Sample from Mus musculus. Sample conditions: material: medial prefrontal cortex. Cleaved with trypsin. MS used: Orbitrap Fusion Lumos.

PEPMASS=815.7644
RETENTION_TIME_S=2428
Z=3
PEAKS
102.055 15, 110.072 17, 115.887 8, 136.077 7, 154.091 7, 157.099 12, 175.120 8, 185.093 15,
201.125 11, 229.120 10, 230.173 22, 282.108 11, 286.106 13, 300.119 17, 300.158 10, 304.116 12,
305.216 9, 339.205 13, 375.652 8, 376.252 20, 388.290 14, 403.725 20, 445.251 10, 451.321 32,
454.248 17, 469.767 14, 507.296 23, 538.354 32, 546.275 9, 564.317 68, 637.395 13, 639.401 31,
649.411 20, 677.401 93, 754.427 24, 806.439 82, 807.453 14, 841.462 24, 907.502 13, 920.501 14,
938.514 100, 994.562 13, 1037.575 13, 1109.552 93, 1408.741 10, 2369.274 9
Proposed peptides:
  (+304.21)-AMGIETSDIADVPSDTSK(+304.21) (prob. 0.99)
Molecular formula: C91[13C]14H175N21[15N]4O38S
Calculated mass: 2444.2602 Da
Precursor error: +4.6 ppm
Share of listed intensity explained: 77%
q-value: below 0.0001
Protein: 1-phosphatidylinositol 4,5-bisphosphate phosphodiesterase (Plcb4, Q91UZ1)
Residues: 854-871
Protein's organism: Mus musculus
Neutral mass: 2444.271 Da
Residues the ladder does not order: S7-D8, I9-D11
Peak annotations: imm E (102.055) | int. PS-CO (157.099) | int. PS (185.093) | int. DI-CO (201.125) | int. DI (229.120) | int. PSD-H2O (282.108) | int. TSD-H2O (286.106) | int. PSD (300.119) | int. GIE (300.158) | int. TSD (304.116) | intact tag (305.216) | b1 (376.252) | y1 (451.321) | y6++ (469.767) | b2 (507.296) | y2 (538.354) | b3 (564.317) | y3 (639.401) | b4 (677.401) | y4 (754.427) | b5 (806.439) | y5 (841.462) | b6 (907.502) | y6-H2O (920.501) | y6 (938.514) | y7 (1037.575) | b8 (1109.552)